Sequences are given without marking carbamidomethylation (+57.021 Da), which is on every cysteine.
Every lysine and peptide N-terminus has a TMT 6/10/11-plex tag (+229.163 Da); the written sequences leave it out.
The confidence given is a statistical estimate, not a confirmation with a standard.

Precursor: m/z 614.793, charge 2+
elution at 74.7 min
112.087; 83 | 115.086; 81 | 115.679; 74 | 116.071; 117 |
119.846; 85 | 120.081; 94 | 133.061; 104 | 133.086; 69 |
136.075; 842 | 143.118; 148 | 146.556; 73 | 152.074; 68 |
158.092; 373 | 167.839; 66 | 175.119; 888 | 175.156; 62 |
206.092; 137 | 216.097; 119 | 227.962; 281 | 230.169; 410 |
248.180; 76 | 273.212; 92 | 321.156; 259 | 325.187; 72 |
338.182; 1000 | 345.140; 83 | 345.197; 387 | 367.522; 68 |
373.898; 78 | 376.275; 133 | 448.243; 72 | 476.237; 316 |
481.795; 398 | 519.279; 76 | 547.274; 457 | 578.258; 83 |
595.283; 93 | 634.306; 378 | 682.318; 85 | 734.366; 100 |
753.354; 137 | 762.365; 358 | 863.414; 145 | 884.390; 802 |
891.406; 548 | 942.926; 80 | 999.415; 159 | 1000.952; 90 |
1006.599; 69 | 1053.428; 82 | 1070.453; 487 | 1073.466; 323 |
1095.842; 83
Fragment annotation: 338.182: y2+, 175.119: y1+, 136.075: imm Y, 884.390: y7+, 891.406: b6+, 547.274: b3+, 230.169: cleaved tag, 345.197: b1+, 634.306: b4+, 158.092: y1-NH3+, 762.365: b5+, 476.237: b2+, 321.156: y2-NH3+, 863.414: a6+, 753.354: y6+, 216.097: SQ internal, 734.366: a5+, 595.283: y4+, 682.318: y5+, 112.087: imm R-NH3, 578.258: y4-NH3+, 345.140: SQE internal, 519.279: a3+, 448.243: a2+
Likeliest peptide: DMASQEYR
Confidence in the match: confident
Modified residues: only the fixed ones | Molecular formula: C48[13C]4H82N13[15N]O18S | Bonds covered: 7 of 7 | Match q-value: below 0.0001 | Protein match: Spectrin alpha chain (alpha-Spec, P13395)

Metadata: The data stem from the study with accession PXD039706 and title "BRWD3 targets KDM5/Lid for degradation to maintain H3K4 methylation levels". Taxonomy: Drosophila melanogaster. Protein cleavage by trypsin. Recorded with HCD fragmentation (instrument: Orbitrap Fusion).